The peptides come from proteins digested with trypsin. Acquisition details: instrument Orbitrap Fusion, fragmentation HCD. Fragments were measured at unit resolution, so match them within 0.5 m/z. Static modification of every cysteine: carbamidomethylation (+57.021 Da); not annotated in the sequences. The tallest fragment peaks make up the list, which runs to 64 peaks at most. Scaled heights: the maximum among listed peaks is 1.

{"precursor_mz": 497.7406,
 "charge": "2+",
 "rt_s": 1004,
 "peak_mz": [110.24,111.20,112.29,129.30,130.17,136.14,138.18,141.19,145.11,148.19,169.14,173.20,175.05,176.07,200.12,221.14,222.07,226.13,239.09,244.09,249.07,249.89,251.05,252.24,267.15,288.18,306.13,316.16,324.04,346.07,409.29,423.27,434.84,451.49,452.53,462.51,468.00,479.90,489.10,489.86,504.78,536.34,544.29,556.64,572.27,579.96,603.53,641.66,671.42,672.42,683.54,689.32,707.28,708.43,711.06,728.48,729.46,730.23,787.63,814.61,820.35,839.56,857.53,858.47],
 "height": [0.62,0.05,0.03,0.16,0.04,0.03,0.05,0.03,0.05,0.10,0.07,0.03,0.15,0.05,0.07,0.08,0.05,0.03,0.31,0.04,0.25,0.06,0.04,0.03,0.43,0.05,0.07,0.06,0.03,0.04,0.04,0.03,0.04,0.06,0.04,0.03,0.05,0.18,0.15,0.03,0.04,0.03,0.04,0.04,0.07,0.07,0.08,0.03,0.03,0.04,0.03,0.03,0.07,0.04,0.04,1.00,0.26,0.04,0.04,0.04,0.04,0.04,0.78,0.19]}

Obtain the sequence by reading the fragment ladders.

Taking the precursor at m/z 497.7406 with its charge of 2+, we get a neutral mass of 993.467 Da.

y ladder from the C-terminus, baseline water + proton = 19.018:
y1 175.05: +156.03 = R
y2 288.18: +113.13 = L/I
y3 451.49: +163.31 = Y
y5 671.42: +219.93 = a gap, perhaps G + Y
y6 728.48: +57.06 = G
y7 857.53: +129.05 = E
From the final y ion to the whole peptide (MH+): 136.94 = H

b series, read from the N-terminus, beginning at a proton (1.007):
b2 267.15: +266.14 = a gap, perhaps E + H
b(n) 544.29: +277.14 = a gap, perhaps N + Y
b(n) 707.28: +162.99 = Y
b(n) 820.35: +113.07 = L/I
Remaining mass between the last b ion and MH+ - H2O: 156.11 = R

That gives HEG<gap 219.93>YLR; these steps do not settle the rest. L is written for L/I.

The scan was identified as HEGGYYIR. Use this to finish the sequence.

The gap of 219.93 is GY, calculated 220.085.
The whole peptide comes to 993.467 Da, against 993.467 measured.

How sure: secure, 99%
Ions assigned:
136.14,Imm-Y
175.05,y(1)+
239.09,a(2)+
249.07,b(2)-H2O+
267.15,b(2)+
288.18,y(2)+
306.13,b(3)-H2O+
451.49,y(3)+
489.10,prec-H2O++
544.29,b(5)+
671.42,y(5)+
689.32,b(6)-H2O+
707.28,b(6)+
708.43,b(6)+ isotope
728.48,y(6)+
729.46,y(6)+ isotope
820.35,b(7)+
839.56,y(7)-H2O+
857.53,y(7)+
858.47,y(7)+ isotope